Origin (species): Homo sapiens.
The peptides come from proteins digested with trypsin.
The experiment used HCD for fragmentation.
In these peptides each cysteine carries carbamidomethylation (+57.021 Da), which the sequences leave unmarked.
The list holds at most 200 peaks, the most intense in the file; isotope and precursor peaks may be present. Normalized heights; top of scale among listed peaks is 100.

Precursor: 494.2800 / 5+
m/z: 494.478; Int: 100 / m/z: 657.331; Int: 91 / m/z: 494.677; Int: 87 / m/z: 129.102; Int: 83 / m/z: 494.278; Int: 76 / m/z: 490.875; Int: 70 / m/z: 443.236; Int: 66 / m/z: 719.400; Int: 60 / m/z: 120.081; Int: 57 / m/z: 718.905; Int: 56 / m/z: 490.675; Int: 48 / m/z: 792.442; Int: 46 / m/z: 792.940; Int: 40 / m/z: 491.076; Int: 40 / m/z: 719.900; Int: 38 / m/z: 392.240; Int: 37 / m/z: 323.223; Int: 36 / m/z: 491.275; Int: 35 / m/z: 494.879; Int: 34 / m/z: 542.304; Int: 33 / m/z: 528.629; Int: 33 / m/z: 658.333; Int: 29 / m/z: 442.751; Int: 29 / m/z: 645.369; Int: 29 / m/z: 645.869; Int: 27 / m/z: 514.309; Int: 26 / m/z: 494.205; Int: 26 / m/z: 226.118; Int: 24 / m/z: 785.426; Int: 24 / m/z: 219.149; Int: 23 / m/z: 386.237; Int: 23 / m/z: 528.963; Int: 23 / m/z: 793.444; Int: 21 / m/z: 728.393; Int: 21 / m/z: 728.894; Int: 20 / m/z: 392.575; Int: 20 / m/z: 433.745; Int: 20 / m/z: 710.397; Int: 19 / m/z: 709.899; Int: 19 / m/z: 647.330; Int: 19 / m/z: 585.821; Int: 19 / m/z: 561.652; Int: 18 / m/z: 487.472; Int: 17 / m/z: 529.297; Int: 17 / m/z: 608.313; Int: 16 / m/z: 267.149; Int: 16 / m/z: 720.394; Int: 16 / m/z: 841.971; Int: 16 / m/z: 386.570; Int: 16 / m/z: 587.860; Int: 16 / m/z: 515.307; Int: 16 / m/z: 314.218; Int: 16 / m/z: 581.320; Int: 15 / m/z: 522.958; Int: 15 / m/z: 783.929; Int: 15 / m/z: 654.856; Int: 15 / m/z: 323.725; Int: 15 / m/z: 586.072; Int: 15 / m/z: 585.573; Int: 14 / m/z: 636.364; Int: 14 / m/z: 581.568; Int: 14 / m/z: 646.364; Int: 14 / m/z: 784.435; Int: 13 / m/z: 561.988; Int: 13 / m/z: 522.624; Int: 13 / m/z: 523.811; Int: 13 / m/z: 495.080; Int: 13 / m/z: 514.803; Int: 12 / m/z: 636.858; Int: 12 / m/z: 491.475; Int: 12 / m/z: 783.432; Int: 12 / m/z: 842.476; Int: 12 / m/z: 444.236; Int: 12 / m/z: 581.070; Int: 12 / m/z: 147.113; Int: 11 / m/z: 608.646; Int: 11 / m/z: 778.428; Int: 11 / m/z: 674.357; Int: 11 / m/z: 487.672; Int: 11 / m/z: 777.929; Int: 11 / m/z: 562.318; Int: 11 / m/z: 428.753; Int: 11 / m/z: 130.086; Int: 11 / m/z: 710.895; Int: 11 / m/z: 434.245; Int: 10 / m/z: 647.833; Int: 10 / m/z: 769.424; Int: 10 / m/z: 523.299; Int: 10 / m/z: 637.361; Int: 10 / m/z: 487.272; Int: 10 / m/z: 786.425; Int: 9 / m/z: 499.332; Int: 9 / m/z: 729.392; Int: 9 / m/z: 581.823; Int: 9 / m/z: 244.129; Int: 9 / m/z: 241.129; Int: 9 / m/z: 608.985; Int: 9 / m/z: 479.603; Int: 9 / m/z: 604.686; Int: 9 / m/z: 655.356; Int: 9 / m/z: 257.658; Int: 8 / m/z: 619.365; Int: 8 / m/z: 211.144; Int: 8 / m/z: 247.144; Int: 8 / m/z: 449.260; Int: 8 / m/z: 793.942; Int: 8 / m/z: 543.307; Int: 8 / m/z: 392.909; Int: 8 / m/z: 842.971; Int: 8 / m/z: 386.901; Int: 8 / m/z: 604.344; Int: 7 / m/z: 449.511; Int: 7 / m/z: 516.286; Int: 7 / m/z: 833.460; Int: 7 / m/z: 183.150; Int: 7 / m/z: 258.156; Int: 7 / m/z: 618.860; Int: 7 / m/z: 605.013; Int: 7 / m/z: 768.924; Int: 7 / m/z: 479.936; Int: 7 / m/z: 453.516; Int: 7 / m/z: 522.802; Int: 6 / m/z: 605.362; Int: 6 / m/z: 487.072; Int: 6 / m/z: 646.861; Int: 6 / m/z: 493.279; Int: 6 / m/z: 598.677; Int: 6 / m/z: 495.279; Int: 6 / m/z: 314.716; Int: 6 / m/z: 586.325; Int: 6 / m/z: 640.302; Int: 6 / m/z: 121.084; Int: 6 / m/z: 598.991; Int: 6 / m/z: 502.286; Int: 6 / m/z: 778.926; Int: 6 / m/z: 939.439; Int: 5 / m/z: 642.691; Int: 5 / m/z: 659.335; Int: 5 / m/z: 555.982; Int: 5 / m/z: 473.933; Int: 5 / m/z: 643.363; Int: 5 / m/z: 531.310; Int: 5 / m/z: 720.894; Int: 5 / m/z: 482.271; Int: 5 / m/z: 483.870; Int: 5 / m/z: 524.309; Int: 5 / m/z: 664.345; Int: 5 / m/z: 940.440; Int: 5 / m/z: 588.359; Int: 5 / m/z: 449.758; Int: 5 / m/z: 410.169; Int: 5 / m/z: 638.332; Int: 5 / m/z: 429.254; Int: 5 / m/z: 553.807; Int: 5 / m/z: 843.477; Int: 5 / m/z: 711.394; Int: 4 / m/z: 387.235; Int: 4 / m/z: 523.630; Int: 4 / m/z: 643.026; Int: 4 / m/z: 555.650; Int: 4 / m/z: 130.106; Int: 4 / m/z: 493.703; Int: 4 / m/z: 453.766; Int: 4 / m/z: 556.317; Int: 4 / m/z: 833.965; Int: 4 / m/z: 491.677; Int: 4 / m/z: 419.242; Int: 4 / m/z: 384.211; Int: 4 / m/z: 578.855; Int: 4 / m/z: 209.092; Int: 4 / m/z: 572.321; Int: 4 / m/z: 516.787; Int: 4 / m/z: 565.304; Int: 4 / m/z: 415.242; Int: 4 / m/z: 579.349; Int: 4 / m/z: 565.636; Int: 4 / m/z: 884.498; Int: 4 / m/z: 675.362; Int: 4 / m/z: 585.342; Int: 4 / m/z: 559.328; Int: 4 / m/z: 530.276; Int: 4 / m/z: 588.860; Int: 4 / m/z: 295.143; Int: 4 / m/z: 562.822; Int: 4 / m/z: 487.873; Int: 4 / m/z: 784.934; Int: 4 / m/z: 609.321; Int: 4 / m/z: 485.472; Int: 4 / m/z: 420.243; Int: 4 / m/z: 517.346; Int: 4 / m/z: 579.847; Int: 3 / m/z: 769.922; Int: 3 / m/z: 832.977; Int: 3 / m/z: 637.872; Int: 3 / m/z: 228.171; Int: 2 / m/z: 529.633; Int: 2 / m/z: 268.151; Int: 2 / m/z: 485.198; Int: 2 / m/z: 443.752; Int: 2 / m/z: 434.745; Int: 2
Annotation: 147.113 -> y1, 323.223 -> y5²⁺, 531.310 -> y8²⁺, 587.860 -> y9²⁺, 392.240 -> y9³⁺, 645.369 -> y10²⁺, 718.905 -> y11²⁺, 479.603 -> y11³⁺, 792.442 -> y12²⁺, 528.629 -> y12³⁺, 841.971 -> y13²⁺, 561.652 -> y13³⁺, 604.344 -> y14³⁺, 642.691 -> y15³⁺, 443.236 -> b4, 542.304 -> b5, 657.331 -> b6, 785.426 -> b7, 884.498 -> b8, 442.751 -> b8²⁺, 516.286 -> b9²⁺, 647.330 -> b11²⁺, 565.304 -> b14³⁺, 608.313 -> b15³⁺, 129.102 -> y1-H2O, 130.086 -> y1-NH3, 314.218 -> y5-H2O²⁺, 522.802 -> y8-NH3²⁺, 578.855 -> y9-H2O²⁺, 579.349 -> y9-NH3²⁺, 636.364 -> y10-H2O²⁺, 636.858 -> y10-NH3²⁺, 709.899 -> y11-H2O²⁺, 710.397 -> y11-NH3²⁺, 783.432 -> y12-H2O²⁺, 783.929 -> y12-NH3²⁺, 833.460 -> y13-NH3²⁺, 241.129 -> b2-NH3, 640.302 -> b6-NH3, 384.211 -> b7-H2O²⁺, 433.745 -> b8-H2O²⁺, 638.332 -> b11-H2O²⁺, 415.242 -> a4, 514.309 -> a5, 490.675 -> precursor-H2O⁵⁺, 490.875 -> precursor-NH3⁵⁺, 494.278 -> precursor⁵⁺, 219.149 -> VF-CO internal, 228.171 -> KV internal, 244.129 -> DK internal, 247.144 -> VF internal, 258.156 -> RT internal, 267.149 -> FF-CO internal, 295.143 -> FF internal, 410.169 -> FFD internal, 499.332 -> IRTK internal, 530.276 -> LMRE internal, 120.081 -> Imm-F, 121.084 -> Imm-F M+1, 130.106 -> y1-H2O M+1, 268.151 -> FF-CO internal M+1, 314.716 -> y5-H2O²⁺ M+1, 323.725 -> y5²⁺ M+1, 392.575 -> y9³⁺ M+1, 392.909 -> y9³⁺ M+2, 434.245 -> b8-H2O²⁺ M+1, 434.745 -> b8-H2O²⁺ M+2, 444.236 -> b4 M+1, 479.936 -> y11³⁺ M+1, 491.076 -> precursor-NH3⁵⁺ M+1, 491.275 -> precursor-NH3⁵⁺ M+2, 491.475 -> precursor-NH3⁵⁺ M+3, 494.478 -> precursor⁵⁺ M+1, 494.677 -> precursor⁵⁺ M+2, 494.879 -> precursor⁵⁺ M+3, 515.307 -> a5 M+1, 516.787 -> b9²⁺ M+1, 528.963 -> y12³⁺ M+1, 529.297 -> y12³⁺ M+2, 529.633 -> y12³⁺ M+3, 543.307 -> b5 M+1, 561.988 -> y13³⁺ M+1, 562.318 -> y13³⁺ M+2, 565.636 -> b14³⁺ M+1, 579.847 -> y9-NH3²⁺ M+1, 588.359 -> y9²⁺ M+1, 588.860 -> y9²⁺ M+2, 608.646 -> b15³⁺ M+1, 608.985 -> b15³⁺ M+2, 609.321 -> b15³⁺ M+3, 637.361 -> y10-NH3²⁺ M+1, 643.026 -> y15³⁺ M+1, 643.363 -> y15³⁺ M+2, 645.869 -> y10²⁺ M+1, 647.833 -> b11²⁺ M+1, 658.333 -> b6 M+1, 659.335 -> b6 M+2, 710.895 -> y11-NH3²⁺ M+1, 711.394 -> y11-NH3²⁺ M+2, 719.400 -> y11²⁺ M+1, 719.900 -> y11²⁺ M+2, 784.435 -> y12-NH3²⁺ M+1, 784.934 -> y12-NH3²⁺ M+2, 786.425 -> b7 M+1, 792.940 -> y12²⁺ M+1, 793.444 -> y12²⁺ M+2, 793.942 -> y12²⁺ M+3, 833.965 -> y13-NH3²⁺ M+1, 842.476 -> y13²⁺ M+1, 842.971 -> y13²⁺ M+2, 843.477 -> y13²⁺ M+3
Peptide call: TRANVDKVFFDLMREIRTKK
Chance of being right: 99%
Could also be: none
Elemental formula: C109H183N33O30S; Error: +4.3 ppm; Protein match: Ras-related protein Ral-B (RALB, P11234); Organism: Homo sapiens